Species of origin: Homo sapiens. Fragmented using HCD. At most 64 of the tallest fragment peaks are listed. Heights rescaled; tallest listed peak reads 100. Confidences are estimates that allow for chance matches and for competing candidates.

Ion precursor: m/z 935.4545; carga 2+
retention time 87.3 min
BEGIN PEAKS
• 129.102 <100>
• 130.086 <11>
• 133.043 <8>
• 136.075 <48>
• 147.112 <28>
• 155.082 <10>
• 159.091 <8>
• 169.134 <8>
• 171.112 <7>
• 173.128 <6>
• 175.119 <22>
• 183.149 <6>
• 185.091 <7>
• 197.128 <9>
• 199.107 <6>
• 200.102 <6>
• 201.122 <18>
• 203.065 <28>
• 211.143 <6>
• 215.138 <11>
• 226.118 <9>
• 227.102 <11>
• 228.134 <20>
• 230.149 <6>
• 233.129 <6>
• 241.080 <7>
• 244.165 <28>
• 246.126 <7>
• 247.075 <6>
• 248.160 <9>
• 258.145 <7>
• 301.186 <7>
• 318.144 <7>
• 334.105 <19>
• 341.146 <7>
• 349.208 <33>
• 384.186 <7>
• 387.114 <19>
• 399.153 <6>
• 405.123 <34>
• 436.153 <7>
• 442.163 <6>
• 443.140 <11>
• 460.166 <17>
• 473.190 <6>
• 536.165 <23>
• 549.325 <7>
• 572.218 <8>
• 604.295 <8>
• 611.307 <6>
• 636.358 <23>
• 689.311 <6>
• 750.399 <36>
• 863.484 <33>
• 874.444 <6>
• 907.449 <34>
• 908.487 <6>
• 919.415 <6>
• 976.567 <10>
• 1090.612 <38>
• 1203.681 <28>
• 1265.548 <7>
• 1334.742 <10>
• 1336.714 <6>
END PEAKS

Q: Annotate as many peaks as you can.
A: {"y1-H2O": 129.10, "y1-NH3": 130.09, "y1": 147.11, "b2": 203.07, "y2-H2O": 230.15, "y2": 248.16, "internal-SDM": 334.11, "y3": 349.21, "b4-H2O": 387.11, "b4": 405.12, "b5": 536.17, "y5": 549.33, "y6": 636.36, "y7": 750.40, "y8": 863.48, "y9": 976.57, "y10": 1090.61, "y11": 1203.68, "y12": 1334.74}

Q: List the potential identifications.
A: SDSDMMLNIINSSITTK
Reliability: 90%
Other contenders: n/a

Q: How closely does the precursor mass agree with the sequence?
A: With a calculated m/z of 935.4503, the error comes to +4.5 ppm.

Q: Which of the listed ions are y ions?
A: y1, y2, y3, y5, y6, y7, y8, y9, y10, y11 and y12.